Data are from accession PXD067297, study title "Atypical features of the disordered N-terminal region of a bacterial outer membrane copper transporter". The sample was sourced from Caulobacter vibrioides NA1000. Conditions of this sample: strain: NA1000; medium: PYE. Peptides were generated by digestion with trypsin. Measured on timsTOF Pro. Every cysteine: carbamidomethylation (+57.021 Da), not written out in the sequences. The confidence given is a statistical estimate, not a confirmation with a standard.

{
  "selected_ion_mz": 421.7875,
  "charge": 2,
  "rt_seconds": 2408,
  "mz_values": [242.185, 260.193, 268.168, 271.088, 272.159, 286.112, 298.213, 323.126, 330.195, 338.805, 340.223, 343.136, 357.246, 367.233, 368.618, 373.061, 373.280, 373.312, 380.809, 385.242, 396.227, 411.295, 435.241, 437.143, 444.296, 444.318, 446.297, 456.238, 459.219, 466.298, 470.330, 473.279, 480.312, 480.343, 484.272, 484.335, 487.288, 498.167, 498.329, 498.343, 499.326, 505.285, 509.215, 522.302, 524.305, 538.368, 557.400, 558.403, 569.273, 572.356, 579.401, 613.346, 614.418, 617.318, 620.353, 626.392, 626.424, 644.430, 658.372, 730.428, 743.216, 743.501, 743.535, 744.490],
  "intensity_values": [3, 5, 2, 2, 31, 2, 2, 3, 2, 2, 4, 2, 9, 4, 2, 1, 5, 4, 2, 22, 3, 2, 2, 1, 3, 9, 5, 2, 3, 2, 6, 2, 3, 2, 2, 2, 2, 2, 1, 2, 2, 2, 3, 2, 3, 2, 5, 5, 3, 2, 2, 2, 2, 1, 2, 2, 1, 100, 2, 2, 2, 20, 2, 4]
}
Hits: {"VVSLALLK": "99%"}
Molecular formula: C40H75N9O10; Monoisotopic mass: 841.5637 Da; Share of listed intensity explained: 62%; Bond coverage: 6 of 7; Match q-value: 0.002; Protein: HesB protein family (CCNA_02088, A0A0H3C9R3); Protein positions: 69-76; Observed mass: 841.560 Da; Cleavage: one end was not made by the enzyme
What each peak is: y2-18 at 242.185; y2 at 260.193; b3-18 at 268.168; int SLA at 272.159; int LAL at 298.213; y3 at 373.280; int SLAL at 385.242; int LALL at 411.295; y4 at 444.318; y5 at 557.400; y6-18 at 626.424; y6 at 644.430; y7 at 743.501